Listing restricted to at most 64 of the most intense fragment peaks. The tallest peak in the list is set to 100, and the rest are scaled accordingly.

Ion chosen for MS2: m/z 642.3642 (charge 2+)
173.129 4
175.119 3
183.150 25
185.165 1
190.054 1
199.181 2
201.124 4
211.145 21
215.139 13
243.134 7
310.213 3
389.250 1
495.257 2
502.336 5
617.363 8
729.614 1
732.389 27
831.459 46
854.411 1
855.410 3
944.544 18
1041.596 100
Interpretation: LEPLVDDLTLR
How sure: 0.99
Molecular formula: C57H98N14O19; Mass error: +0.5 ppm; Explained intensity: 94%; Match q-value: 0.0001; Protein: Isoform 2 of Inhibitor of nuclear factor kappa-B kinase-interacting protein (Ikbip, Q9DBZ1-2); Taxon: Mus musculus; Observed mass: 1282.714 Da; Residues the ladder does not order: L1-E2, T9-L10
Annotation: 1041.596 = y9 | 831.459 = y7 | 732.389 = y6 | 183.150 = internal PL-CO | 211.145 = internal PL | 944.544 = y8 | 215.139 = a2 | 617.363 = y5 | 243.134 = b2 | 502.336 = y4 | 175.119 = y1 | 310.213 = internal PLV | 389.250 = y3

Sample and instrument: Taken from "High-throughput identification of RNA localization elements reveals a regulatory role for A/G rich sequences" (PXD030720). organism=Mus musculus. Sample conditions: material: RNA pull-down eluate from differentiated neuronal cell lysate; extract: desthiobiotinylated RNA affinity purification. Digestion enzyme: trypsin. Instrument of acquisition: Q Exactive HF. Charge deconvolution was applied to those fragments whose charge was readable.